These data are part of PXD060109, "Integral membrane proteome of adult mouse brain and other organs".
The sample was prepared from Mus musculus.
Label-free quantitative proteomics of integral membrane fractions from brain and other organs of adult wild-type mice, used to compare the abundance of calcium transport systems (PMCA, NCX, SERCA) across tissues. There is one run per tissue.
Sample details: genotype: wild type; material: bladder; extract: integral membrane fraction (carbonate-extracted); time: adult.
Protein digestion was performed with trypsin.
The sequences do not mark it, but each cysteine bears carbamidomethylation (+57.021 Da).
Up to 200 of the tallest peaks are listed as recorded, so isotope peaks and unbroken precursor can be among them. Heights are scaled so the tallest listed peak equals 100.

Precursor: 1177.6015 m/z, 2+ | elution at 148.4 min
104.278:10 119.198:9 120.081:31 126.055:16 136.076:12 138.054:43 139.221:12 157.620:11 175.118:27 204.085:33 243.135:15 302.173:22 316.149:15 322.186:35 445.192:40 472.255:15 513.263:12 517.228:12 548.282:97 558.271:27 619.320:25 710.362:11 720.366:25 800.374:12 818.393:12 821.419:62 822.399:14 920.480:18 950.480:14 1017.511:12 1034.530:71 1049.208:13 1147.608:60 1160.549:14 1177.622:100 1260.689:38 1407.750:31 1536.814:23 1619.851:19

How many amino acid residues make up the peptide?
Number of residues: 20.

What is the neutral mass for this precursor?
The neutral mass is 2353.188 Da, from (m/z − 1.00728) × 2.

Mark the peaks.
120.081  F immonium
175.118  y1
243.135  internal-IE
316.149  b3
322.186  y2
445.192  b4
548.282  y4
558.271  b5
619.320  y5
720.366  y6
800.374  b7-H2O
818.393  b7
821.419  y7
920.480  y8
1034.530  y9
1147.608  y10
1260.689  y11
1407.750  y12
1536.814  y13

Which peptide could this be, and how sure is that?
- SDIEILM(ox)EFLLNVTTAPEFR (99%)

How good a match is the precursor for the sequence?
Theoretical m/z = 1177.6011, thus error = +0.4 ppm.

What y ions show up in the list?
y1, y2, y4, y5, y6, y7, y8, y9, y10, y11, y12 and y13.